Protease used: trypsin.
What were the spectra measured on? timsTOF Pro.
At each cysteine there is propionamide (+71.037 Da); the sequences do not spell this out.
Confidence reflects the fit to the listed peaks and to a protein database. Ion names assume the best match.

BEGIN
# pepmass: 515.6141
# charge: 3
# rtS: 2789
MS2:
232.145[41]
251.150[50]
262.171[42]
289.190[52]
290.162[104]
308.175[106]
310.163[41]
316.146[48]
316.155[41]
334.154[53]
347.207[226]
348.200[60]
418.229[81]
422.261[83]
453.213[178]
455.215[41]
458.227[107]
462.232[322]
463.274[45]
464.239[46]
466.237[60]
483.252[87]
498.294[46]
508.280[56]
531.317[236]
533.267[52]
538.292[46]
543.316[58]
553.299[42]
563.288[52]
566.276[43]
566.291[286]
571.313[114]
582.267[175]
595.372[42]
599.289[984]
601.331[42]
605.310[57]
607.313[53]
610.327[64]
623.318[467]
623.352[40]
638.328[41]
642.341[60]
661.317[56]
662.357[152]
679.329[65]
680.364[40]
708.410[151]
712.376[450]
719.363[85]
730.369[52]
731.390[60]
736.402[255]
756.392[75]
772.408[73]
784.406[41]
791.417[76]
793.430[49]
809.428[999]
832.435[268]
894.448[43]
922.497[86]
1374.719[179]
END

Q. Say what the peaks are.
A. 347.21 (y3 +ATR), 462.23 (y4 +D), 599.29 (y5 +H), 712.38 (y6 +I), 809.43 (y7 +P), 1374.72 (y12), 308.18 (b3 +GLH), 623.32 (b6 +LSD), 736.40 (b7 +I), 582.27 (y5-NH3), 791.42 (y7-H2O), 610.33 (y11-H2O 2+), 290.16 (b3-H2O), 605.31 (b6-H2O), 708.41 (a7), 251.15 (int LH), 453.21 (int HLSD)

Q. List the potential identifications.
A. GLHLSDIPIHDATR
Estimated probability: 99%

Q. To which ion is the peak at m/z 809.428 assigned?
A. Ion: y7. m/z: 809.428. Corresponds to the last 7 residues (PIHDATR), charge 1+.

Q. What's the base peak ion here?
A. m/z 809.428 is due to y7, that is, the last 7 residues (PIHDATR), charge 1+.

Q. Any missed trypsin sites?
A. No missed cleavages.